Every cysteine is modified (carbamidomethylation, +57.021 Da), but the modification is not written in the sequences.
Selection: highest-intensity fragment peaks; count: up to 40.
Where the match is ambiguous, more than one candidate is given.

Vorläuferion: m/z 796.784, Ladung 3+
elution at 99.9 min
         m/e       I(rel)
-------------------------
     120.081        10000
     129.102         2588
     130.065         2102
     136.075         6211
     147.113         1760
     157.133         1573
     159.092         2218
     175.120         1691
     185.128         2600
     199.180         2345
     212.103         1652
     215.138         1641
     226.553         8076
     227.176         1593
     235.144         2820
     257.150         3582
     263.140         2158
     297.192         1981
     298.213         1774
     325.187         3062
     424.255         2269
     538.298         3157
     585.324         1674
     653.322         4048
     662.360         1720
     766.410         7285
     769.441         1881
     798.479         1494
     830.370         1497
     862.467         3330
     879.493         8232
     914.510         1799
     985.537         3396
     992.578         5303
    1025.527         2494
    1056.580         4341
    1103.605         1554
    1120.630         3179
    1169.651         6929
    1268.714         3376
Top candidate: LALLDKELSDAVQIIIDIYSR
Conf.: high, 99%
Runners-up: -
Modifications: none; Share of listed intensity explained: 51%; Bonds covered: 10 of 20; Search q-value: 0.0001; Species: Fervidobacterium pennivorans; Neutral mass: 2387.330 Da; Order not fixed by the main ion series: L1-A2, L4-A11, I18-S20
Ions assigned: 136.075 imm Y | 157.133 a2 | 175.120 y1 | 185.128 b2 | 199.180 LL-CO internal | 227.176 LL internal | 298.213 b3 | 538.298 y4 | 585.324 b11^2 | 653.322 y5 | 766.410 y6 | 862.467 y7-NH3 | 879.493 y7 | 992.578 y8 | 1103.605 y9-NH3 | 1120.630 y9 | 1169.651 b11 | 1268.714 b12

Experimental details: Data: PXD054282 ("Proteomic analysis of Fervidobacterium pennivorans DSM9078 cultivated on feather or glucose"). Source organism: Fervidobacterium pennivorans DSM 9078. Conditions of this sample: strain: DSM 9078; genome: CP003260. For digestion, trypsin was used. Measurements were performed with Orbitrap Exploris 480 as the instrument.